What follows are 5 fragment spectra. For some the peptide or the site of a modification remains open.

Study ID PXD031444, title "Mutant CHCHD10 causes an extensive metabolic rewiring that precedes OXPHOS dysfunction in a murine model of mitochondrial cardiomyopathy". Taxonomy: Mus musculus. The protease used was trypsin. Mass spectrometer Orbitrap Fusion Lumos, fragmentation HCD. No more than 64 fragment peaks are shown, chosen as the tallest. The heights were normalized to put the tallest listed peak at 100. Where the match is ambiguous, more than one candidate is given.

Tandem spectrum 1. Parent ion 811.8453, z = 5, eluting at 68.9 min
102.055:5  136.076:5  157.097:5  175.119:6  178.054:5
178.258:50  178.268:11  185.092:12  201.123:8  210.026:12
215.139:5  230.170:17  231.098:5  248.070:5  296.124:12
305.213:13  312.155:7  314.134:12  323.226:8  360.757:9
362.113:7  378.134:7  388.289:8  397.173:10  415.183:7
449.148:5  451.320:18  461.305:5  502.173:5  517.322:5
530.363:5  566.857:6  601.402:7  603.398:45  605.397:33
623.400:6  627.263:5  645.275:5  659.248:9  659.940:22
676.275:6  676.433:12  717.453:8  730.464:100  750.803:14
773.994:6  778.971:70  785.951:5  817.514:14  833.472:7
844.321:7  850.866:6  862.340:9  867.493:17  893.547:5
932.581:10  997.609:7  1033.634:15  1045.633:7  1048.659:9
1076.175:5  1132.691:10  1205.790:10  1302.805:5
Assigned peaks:
451.320 y1 +K(tmtpro)
605.397 y3 +PG
676.433 y4 +A
1205.790 y6 +PK(tmtpro)
603.398 y6++
659.940 y7++ +I
717.453 y8++ +D
773.994 y9++ +L
1076.175 y12++ +GDK(tmtpro)
750.803 y13+++ +V
817.514 y15+++ +TV
893.547 y17+++ +EV
248.070 b2 +C(cam)S
362.113 b3 +N
449.148 b4 +S
676.275 b7 +AGV
862.340 b9 +GE
502.173 b5-H2O
659.248 b7-NH3
844.321 b9-H2O
296.124 internal-EPS-H2O
314.134 internal-EPS
415.183 internal-PSET
601.402 internal-PK(tmtpro)A
645.275 internal-PSETTE
102.055 imm. E
305.213 intact tag
Proposed peptide: C(cam)SNSAGVGEPSETTEVTVVGDK(tmtpro)LDIPK(tmtpro)APGK(tmtpro)
Confidence in the match: secure
Order taken from the database: C1-S2, A5-V7, G8-E9, P10-T14, E15-V16, T17-V18, G20-K22, P26-K27, P29-G30

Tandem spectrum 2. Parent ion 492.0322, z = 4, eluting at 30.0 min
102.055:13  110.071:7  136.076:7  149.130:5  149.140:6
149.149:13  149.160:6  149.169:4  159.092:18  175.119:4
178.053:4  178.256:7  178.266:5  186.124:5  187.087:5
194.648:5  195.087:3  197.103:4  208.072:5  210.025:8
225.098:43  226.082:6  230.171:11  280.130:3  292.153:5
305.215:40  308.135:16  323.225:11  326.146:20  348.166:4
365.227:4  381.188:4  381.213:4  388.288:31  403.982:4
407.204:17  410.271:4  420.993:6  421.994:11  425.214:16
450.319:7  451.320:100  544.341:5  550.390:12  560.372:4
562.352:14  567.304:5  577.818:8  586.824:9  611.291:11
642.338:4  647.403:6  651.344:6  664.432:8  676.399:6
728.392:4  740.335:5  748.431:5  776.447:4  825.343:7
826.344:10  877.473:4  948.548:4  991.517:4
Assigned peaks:
451.320 y1 +K(tmtpro)
550.390 y2 +V
664.432 y3 +N
225.098 b2 +SH
326.146 b3 +T
425.214 b4 +V
611.291 b5 +W
740.335 b6 +E
586.824 b7++ +K(tmtpro)
651.344 b8++ +E
647.403 y3-NH3
776.447 y4-NH3
308.135 b3-H2O
407.204 b4-H2O
577.818 b7-H2O++
642.338 b8-H2O++
197.103 a2
544.341 internal-EK(tmtpro)-H2O
562.352 internal-EK(tmtpro)
676.399 internal-K(tmtpro)EN
748.431 internal-WEK(tmtpro)
877.473 internal-WEK(tmtpro)E
102.055 imm. E
110.071 imm. H
159.092 imm. W
305.215 intact tag
Proposed peptide: SHTVWEK(tmtpro)ENVK(tmtpro)
Confidence in the match: secure
Order taken from the database: S1-H2

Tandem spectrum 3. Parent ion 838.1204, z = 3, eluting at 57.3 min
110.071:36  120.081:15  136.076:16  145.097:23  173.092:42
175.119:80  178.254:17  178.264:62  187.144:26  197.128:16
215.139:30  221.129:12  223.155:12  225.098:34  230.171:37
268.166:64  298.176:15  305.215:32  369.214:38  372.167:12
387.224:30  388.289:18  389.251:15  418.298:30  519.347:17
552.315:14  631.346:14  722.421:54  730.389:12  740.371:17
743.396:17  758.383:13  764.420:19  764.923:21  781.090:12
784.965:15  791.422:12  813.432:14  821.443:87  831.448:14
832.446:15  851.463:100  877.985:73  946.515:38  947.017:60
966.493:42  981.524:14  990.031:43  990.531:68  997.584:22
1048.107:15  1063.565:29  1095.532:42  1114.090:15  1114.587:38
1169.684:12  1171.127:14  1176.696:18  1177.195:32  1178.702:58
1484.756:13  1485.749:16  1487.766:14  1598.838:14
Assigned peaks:
175.119 y1 +R
389.251 y3 +TI
552.315 y4 +Y
722.421 y6 +GL
851.463 y7 +E
966.493 y8 +D
1095.532 y9 +E
764.420 y10++ +K(tmtpro)
821.443 y11++ +N
877.985 y12++ +L
946.515 y13++ +H
990.031 y14++ +S
1063.565 y15++ +F
1114.090 y16++ +T
173.092 b2 +AT
387.224 b4 +LT
758.383 b7 +FSH
831.448 b12++
981.524 y14-NH3++
268.166 b3-H2O
369.214 b4-H2O
740.371 b7-H2O
764.923 b11-H2O++
145.097 a2
730.389 a7
832.446 precursor-NH3+++
187.144 internal-TL-CO
197.128 internal-TL-H2O
215.139 internal-TL
225.098 internal-SH
372.167 internal-FSH
791.422 internal-NK(tmtpro)ED
110.071 imm. H
120.081 imm. F
136.076 imm. Y
305.215 intact tag
947.017 y13++ isotope
990.531 y14++ isotope
1114.587 y16++ isotope
Proposed peptide: ATLTFSHLNK(tmtpro)EDEGLYTIR
Confidence in the match: secure
Order taken from the database: A1-T2, G14-L15, T17-I18

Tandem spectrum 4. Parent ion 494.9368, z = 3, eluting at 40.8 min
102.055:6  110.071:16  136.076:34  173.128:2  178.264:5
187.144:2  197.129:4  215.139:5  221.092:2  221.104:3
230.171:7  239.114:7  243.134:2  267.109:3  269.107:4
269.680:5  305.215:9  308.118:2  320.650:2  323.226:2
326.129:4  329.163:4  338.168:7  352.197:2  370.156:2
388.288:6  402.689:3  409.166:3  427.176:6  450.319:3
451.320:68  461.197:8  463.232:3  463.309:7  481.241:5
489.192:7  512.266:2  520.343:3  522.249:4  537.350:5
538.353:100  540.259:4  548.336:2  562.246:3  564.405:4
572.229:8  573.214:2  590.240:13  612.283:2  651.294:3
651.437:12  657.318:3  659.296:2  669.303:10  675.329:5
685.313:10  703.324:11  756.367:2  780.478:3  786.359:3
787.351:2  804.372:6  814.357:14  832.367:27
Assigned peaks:
451.320 y1 +K(tmtpro)
538.353 y2 +S
269.680 y2++
651.437 y3 +I
780.478 y4 +E
221.092 b2 +YG
489.192 b4 +MH
590.240 b5 +T
703.324 b6 +L
832.367 b7 +E
520.343 y2-H2O
572.229 b5-H2O
685.313 b6-H2O
814.357 b7-H2O
461.197 a4
562.246 a5
675.329 a6
804.372 a7
187.144 internal-TL-CO
197.129 internal-TL-H2O
215.139 internal-TL
221.104 internal-HT-H2O
239.114 internal-HT
243.134 internal-LE
269.107 internal-MH
326.129 internal-GMH
352.197 internal-HTL
370.156 internal-MHT
427.176 internal-GMHT
481.241 internal-HTLE
102.055 imm. E
110.071 imm. H
136.076 imm. Y
305.215 intact tag
Proposed peptide: YGMHTLEISK(tmtpro)
Confidence in the match: secure
Order taken from the database: Y1-G2, M3-H4

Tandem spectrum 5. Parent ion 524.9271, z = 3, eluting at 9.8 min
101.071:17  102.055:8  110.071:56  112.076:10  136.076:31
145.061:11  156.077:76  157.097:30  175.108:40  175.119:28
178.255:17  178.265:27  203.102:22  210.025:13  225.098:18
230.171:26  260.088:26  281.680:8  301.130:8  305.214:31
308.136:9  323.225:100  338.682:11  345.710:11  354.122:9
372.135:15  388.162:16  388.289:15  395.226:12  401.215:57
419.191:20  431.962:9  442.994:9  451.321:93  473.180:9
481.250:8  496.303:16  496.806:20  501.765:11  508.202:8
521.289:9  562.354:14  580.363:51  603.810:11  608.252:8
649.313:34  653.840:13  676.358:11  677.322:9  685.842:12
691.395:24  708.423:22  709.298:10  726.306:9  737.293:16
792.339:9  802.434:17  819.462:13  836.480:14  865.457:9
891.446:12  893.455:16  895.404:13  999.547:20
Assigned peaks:
451.321 y1 +K(tmtpro)
580.363 y2 +E
708.423 y3 +Q
836.480 y4 +Q
999.547 y5 +Y
685.842 y8++ +M(ox)SH
203.102 b2 +TT
737.293 b6
562.354 y2-H2O
281.680 y2-H2O++
691.395 y3-NH3
345.710 y3-H2O++
819.462 y4-NH3
603.810 y7-NH3++
653.840 y8-CH4SO++
677.322 y8-NH3++
175.108 a2
709.298 a6
354.122 internal-M(ox)SH-H2O
372.135 internal-M(ox)SH
388.162 internal-SHY
473.180 internal-TM(ox)SH
101.071 imm. Q
102.055 imm. E
110.071 imm. H
136.076 imm. Y
305.214 intact tag
Proposed peptide: TTM(ox)SHYQQEK(tmtpro)
Confidence in the match: favoured
Not ruled out: TTMSH(ox)YQQEK(tmtpro) [outside chance]
The fragments leave the site open.